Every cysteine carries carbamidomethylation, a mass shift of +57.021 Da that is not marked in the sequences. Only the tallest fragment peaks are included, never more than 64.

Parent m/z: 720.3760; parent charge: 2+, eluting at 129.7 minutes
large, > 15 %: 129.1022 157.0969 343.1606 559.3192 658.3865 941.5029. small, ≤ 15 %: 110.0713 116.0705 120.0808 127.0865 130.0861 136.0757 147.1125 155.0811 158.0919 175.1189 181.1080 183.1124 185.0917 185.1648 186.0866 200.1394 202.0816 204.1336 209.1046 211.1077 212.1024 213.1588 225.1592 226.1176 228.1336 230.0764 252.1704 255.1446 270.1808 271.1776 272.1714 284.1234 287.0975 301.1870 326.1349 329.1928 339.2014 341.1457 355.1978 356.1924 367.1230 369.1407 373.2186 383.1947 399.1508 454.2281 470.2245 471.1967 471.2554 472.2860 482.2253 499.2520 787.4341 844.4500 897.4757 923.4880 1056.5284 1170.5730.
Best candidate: GVLNDPGEVSVTPR
Estimated confidence: confident, 99%
Other candidates: nothing close
Mods: none | Theoretical neutral mass: 1438.7416 Da | Cleavages seen: 12 of 13 | From protein: DEAD/DEAH box helicase (L490_4744, A0ABR4RLU1)
Peak identities: 175.1189 = y1 | 272.1714 = y2 | 373.2186 = y3 | 472.2860 = y4 | 559.3192 = y5 | 658.3865 = y6 | 787.4341 = y7 | 844.4500 = y8 | 941.5029 = y9 | 471.2554 = y9(2+) | 1056.5284 = y10 | 1170.5730 = y11 | 157.0969 = b2 | 270.1808 = b3 | 499.2520 = b5 | 158.0919 = y1-NH3 | 255.1446 = y2-NH3 | 356.1924 = y3-NH3 | 923.4880 = y9-H2O | 252.1704 = b3-H2O | 482.2253 = b5-NH3 | 129.1022 = a2 | 127.0865 = int PG-CO | 155.0811 = int PG | 185.1648 = int VL-CO | 200.1394 = int LN-CO | 202.0816 = int ND-CO | 213.1588 = int VL | 228.1336 = int LN | 230.0764 = int ND | 284.1234 = int PGE | 343.1606 = int LND | 383.1947 = int PGEV | 399.1508 = int DPGE | 470.2245 = int PGEVS

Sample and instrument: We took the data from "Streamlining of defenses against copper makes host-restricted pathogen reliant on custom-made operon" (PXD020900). In terms of species, the sample is from Bordetella bronchiseptica. Recorded for this sample: material: cells; medium: Stainer-Scholte medium. Protease used: trypsin. Instrument for these spectra: Q Exactive.